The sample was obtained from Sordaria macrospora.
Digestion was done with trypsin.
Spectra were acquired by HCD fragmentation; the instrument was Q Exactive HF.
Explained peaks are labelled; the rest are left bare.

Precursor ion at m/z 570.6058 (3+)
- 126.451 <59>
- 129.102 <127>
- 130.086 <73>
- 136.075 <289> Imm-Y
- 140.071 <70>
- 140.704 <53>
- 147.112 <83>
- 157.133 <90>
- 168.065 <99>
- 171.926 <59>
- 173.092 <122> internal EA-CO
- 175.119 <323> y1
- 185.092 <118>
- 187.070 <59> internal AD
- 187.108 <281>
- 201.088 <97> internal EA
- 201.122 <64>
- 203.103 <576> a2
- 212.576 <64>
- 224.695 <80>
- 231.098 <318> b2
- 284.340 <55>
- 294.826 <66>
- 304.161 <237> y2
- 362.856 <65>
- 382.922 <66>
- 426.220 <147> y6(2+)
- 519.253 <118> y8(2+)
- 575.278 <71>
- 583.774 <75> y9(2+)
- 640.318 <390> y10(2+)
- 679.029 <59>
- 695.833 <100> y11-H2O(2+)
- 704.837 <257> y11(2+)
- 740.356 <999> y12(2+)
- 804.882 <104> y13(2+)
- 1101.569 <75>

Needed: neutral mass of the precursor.
1708.796 Da, from (m/z − 1.00728) × 3.

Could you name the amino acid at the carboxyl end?
Arginine [R].

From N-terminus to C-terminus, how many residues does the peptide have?
Residue count: 14.

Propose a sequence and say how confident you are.
TEAELEADRVYEER
Match confidence: very high

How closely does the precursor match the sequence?
The computed m/z is 570.6041; the error is therefore +3.0 ppm.